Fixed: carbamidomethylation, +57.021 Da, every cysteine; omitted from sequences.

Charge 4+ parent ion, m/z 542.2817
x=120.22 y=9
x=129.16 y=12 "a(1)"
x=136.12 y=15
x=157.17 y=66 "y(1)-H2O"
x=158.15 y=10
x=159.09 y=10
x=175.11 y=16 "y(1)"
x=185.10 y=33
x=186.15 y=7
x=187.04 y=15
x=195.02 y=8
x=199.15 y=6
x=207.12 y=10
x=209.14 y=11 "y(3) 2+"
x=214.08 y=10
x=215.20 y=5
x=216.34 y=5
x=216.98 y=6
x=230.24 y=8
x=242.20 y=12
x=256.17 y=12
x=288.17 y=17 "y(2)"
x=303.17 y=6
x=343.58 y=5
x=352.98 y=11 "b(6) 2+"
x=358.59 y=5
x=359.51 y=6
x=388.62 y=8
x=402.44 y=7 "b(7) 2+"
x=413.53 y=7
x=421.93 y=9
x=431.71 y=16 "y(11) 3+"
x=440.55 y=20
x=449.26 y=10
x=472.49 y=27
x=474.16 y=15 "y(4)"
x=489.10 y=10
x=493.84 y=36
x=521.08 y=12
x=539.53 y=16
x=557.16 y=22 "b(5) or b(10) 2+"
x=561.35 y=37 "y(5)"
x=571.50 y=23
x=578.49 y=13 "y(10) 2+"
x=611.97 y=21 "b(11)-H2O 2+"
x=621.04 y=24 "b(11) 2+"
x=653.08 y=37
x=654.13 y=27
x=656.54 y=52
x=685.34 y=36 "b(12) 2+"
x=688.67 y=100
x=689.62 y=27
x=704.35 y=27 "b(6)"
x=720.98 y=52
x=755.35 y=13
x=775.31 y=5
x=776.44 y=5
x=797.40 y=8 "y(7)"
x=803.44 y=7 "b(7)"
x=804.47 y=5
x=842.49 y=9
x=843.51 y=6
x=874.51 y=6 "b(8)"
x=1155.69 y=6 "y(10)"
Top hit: RALESFVAHTQEHVSGEIR (0.99)
Molecular formula: C93H148N30O30 | Calculated mass: 2165.0978 Da | Error: -0.0 ppm | Backbone bonds with an ion: 11 of 18 | Protein: Argininosuccinate synthase (argG, A0QYS6) | Species: Mycolicibacterium smegmatis | Observed mass: 2165.098 Da | Residues the ladder does not order: R1-F6, T10-Q11, H13-V14

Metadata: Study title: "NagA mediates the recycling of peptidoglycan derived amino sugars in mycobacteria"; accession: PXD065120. Sample: Mycolicibacterium smegmatis. For digestion, trypsin was used. Spectrometer: Orbitrap Fusion. Fragment masses are of low resolution, good to about 0.5 m/z.